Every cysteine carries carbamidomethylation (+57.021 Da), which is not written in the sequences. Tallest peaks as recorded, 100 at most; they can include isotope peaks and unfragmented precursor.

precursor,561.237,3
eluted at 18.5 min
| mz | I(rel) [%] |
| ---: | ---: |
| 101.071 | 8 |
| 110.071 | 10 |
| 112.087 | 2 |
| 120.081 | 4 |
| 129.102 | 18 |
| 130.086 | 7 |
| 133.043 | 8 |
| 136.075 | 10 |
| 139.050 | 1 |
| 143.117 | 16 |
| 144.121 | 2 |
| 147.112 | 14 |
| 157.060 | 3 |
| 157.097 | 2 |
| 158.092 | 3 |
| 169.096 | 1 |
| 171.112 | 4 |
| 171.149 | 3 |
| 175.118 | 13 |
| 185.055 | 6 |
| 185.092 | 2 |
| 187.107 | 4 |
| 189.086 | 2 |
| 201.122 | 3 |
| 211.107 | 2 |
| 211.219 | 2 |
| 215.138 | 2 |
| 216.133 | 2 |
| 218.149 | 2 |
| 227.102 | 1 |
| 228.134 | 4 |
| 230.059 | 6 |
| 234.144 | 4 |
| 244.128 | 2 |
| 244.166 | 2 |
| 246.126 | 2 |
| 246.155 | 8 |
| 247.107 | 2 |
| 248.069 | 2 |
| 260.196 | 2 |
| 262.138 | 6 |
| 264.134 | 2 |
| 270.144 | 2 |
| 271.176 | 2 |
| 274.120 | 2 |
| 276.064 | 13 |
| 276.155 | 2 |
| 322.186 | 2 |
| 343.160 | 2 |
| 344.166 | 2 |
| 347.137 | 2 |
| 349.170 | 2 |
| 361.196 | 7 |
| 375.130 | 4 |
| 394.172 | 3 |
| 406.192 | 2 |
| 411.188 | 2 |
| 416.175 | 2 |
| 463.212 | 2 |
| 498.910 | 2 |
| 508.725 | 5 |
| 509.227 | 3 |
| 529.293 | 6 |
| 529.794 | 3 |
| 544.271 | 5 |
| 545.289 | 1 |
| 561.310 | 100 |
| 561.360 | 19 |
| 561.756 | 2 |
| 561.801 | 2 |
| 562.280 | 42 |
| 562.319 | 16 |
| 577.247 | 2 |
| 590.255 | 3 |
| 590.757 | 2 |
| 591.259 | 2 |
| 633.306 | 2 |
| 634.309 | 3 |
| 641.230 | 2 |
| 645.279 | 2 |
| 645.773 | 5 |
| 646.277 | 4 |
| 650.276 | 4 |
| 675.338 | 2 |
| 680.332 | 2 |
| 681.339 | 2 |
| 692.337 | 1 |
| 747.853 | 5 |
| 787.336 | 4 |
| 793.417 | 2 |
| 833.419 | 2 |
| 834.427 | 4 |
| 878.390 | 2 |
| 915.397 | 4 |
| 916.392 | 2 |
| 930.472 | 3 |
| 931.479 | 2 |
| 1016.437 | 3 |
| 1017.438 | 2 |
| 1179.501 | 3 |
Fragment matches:
101.07 Imm-Q
110.07 Imm-H
129.10 y1-H2O
130.09 y1-NH3
133.04 a1
136.08 Imm-Y
147.11 y1
244.13 y2-H2O
248.07 a2
262.14 y2
276.06 b2
343.16 internal DVQ
347.14 a3
375.13 b3
394.17 y6++
508.73 y9++
509.23 y9++ isotope
590.26 y10++
590.76 y10++ isotope
591.26 y10++ 2nd isotope
645.28 y11-H2O++
645.77 y11-NH3++
646.28 y11-NH3++ isotope
650.28 y5
787.34 y6
915.40 y8
1016.44 y9
1017.44 y9 isotope
1179.50 y10
Plausible peptides: {"CDVQYTGAHCEVDK": "very strong, 99%"}
Modified residues: only the fixed ones
Chemical formula: C68H104N20O26S2
Theoretical neutral mass: 1680.6872 Da
Matched intensity: 29%
Protein: Fibropellin-1-like isoform X1 (LOC116306791, A0A6P8IZ07)
Location: 714-727
Stretches of unproven order: C1-D2, G7-A8, C10-V12

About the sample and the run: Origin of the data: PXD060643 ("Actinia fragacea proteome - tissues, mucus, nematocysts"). Organism(s): Actinia fragacea. The peptides result from digestion with trypsin. Note that the instrument was Q Exactive HF.